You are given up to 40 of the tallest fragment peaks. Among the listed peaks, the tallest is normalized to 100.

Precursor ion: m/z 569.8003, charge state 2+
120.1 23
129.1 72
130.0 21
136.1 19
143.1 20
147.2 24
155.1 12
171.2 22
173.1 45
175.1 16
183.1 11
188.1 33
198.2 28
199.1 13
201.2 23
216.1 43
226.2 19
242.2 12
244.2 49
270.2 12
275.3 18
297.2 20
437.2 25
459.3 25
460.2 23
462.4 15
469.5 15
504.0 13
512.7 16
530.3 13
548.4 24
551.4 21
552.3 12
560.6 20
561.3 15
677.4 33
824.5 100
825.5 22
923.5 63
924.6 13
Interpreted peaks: 147.2 = y1 | 275.3 = y2 | 548.4 = y4 | 677.4 = y5 | 824.5 = y6 | 923.5 = y7 | 512.7 = y8^2+ | 216.1 = b2 | 129.1 = y1-H2O | 530.3 = y4-H2O | 198.2 = b2-H2O | 297.2 = b3-H2O | 188.1 = a2 | 462.4 = y7^2+ or b4 | 120.1 = Imm-F | 825.5 = y6 13C | 924.6 = y7 13C
First choice: NTVFEC[+57.0215]LKK
How sure: 99%
Other candidates: none in contention
Mods: carbamidomethylation on C6
Mass error: +0.7 ppm
Explained intensity: 55%
Backbone bonds with an ion: 7 of 8
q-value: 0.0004
Protein match: Large ribosomal subunit protein uL10 (rplJ, P57148)
Residues: 66-74
Neutral mass: 1137.586 Da
Residues whose order the peaks leave open: C6-L7

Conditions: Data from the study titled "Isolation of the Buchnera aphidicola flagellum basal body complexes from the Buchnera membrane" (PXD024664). Source species: Buchnera aphidicola str. APS (Acyrthosiphon pisum). Conditions of this sample: strain: APS (symbiont of Acyrthosiphon pisum); material: Buchnera cells isolated from pea aphids; host: Acyrthosiphon pisum line LSR1, 4th instar. Proteins were digested with trypsin. Source instrument: Orbitrap Fusion. Fragment m/z values are accurate only to about 0.5.